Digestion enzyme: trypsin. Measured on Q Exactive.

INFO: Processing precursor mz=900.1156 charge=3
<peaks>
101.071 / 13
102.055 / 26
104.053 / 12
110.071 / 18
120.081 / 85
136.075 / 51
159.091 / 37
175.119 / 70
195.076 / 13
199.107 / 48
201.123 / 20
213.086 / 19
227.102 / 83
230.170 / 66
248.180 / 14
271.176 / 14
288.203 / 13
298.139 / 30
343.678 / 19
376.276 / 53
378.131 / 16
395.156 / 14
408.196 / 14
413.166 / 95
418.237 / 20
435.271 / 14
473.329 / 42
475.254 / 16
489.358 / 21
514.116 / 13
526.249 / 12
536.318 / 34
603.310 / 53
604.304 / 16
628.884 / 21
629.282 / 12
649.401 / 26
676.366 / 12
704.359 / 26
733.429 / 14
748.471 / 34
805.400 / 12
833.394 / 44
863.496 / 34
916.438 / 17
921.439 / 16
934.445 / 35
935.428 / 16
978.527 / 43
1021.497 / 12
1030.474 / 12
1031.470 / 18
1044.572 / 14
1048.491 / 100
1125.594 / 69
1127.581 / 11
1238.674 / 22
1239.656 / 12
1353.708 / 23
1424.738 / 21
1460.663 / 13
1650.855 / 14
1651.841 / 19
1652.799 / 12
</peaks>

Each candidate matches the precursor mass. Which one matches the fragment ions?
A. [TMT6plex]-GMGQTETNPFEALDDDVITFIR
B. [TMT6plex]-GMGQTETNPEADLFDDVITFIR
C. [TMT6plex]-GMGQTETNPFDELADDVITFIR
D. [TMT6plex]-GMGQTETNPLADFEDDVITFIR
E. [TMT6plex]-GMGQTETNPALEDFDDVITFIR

Result: B, [TMT6plex]-GMGQTETNPEADLFDDVITFIR.

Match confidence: 0.99
Peaks accounted for: immonium Q = 101.071, immonium E = 102.055, immonium M = 104.053, immonium F = 120.081, y1 = 175.119, int(PE-CO) = 199.107, int(PE) = 227.102, tag ion = 230.170, y2-NH3 = 271.176, y2 = 288.203, int(PEA) = 298.139, int(FDD) = 378.131, int(PEAD) = 413.166, b2 = 418.237, y3 = 435.271, b3 = 475.254, int(PEADL) = 526.249, y4 = 536.318, b4 = 603.310, y5 = 649.401, a5 = 676.366, b5 = 704.359, y6 = 748.471, b6 = 833.394, y7 = 863.496, b7-H2O = 916.438, b7 = 934.445, y8 = 978.527, b8-H2O = 1030.474, b8-NH3 = 1031.470, b8 = 1048.491, y9 = 1125.594, y10 = 1238.674, y11 = 1353.708, y12 = 1424.738, b12 = 1460.663, y14 = 1650.855